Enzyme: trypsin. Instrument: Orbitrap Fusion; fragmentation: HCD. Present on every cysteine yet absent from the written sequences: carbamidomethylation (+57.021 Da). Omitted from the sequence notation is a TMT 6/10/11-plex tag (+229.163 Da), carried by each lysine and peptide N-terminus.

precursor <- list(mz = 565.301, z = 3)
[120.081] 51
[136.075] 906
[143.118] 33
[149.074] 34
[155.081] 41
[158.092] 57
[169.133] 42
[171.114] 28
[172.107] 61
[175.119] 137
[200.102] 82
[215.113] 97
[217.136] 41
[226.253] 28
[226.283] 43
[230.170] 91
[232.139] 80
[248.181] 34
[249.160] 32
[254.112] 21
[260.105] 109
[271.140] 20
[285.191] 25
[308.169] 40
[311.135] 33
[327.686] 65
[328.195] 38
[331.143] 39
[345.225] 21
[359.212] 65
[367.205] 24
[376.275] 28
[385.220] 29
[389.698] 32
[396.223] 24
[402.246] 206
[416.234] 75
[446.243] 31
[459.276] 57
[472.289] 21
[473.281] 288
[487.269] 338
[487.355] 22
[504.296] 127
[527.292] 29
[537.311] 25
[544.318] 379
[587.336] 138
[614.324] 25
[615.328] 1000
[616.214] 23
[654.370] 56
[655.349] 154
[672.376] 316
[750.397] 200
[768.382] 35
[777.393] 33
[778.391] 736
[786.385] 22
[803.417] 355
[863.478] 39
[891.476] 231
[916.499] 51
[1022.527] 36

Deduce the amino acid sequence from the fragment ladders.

The precursor m/z of 565.301 at charge 3+ translates to a neutral mass of 1692.881 Da.

In the y series, reading runs from the C-terminus and begins at water plus a proton (19.018):
y1 175.119: +156.101 = R
y2 232.139: +57.020 = G
y3 345.225: +113.086 = L/I
y4 402.246: +57.021 = G
y5 473.281: +71.035 = A
y6 544.318: +71.037 = A
y7 672.376: +128.058 = Q
y8 803.417: +131.041 = M
y9 916.499: +113.082 = L/I
Last y -> MH+ (whole peptide): 777.39 = an unresolved gap

b series from the N-terminal end, starting value H+ (1.007):
b1 359.212: +358.205 = E with the terminal +229.16
b2 416.234: +57.022 = G
b3 487.269: +71.035 = A
b4 615.328: +128.059 = Q
b5 778.391: +163.063 = Y
b6 891.476: +113.085 = L/I

Peptide matched to the spectrum: EGAQYLMQAAGLGR, computed mass 1692.882 Da. The mass differences alone cannot distinguish L from I.

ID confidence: 0.99
Assignments: 136.075 = immonium Y, 143.118 = int(GL-CO), 158.092 = y1-NH3, 171.114 = int(GL), 172.107 = int(AQ-CO), 175.119 = y1, 200.102 = int(AQ), 215.113 = y2-NH3, 230.170 = intact tag, 232.139 = y2, 260.105 = int(MQ), 271.140 = int(QAA), 328.195 = y3-NH3, 331.143 = int(MQA), 345.225 = y3, 359.212 = b1, 385.220 = y4-NH3, 402.246 = y4, 416.234 = b2, 459.276 = a3, 473.281 = y5, 487.269 = b3, 527.292 = y6-NH3, 544.318 = y6, 587.336 = a4, 615.328 = b4, 655.349 = y7-NH3, 672.376 = y7, 750.397 = a5, 778.391 = b5, 786.385 = y8-NH3, 803.417 = y8, 863.478 = a6, 891.476 = b6, 916.499 = y9